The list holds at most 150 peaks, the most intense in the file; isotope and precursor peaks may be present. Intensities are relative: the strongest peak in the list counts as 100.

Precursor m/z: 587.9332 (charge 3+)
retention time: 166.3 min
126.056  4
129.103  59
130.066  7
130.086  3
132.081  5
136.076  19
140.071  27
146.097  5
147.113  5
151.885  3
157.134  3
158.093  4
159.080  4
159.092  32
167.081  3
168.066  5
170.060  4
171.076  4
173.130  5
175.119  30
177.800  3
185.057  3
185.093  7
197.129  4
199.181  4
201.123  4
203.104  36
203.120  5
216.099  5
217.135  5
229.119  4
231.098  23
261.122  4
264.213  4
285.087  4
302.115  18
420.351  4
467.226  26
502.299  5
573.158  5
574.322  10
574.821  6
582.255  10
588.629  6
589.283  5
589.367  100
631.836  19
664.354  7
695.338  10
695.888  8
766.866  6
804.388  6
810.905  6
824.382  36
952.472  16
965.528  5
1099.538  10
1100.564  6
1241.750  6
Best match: TEWDMFKELDYER
Estimated probability: 99%
Modified residues: none
Theoretical neutral mass: 1760.7716 Da
Error: +3.5 ppm
Matched intensity: 41%
Backbone bonds with an ion: 8 of 12
Stretches of unproven order: T1-E2, W3-M5, Y11-E12
Fragment matches: 136.076 -> Y immonium, 158.093 -> y1-NH3, 159.092 -> W immonium, 175.119 -> y1, 201.123 -> internal LD-CO, 203.104 -> a2, 229.119 -> internal LD, 231.098 -> b2, 302.115 -> internal WD, 467.226 -> y3, 582.255 -> y4, 695.338 -> y5, 824.382 -> y6, 952.472 -> y7, 1099.538 -> y8

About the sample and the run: The sample was obtained from Homo sapiens. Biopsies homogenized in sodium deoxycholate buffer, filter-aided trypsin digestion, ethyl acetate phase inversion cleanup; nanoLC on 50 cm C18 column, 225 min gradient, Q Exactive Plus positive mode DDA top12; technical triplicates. Recorded for this sample: material: colon mucosa biopsy; clinical group: rheumatoid arthritis, gastrointestinal healthy; method: label-free LC-MS/MS, Q Exactive Plus, positive DDA. Fragmentation | HCD.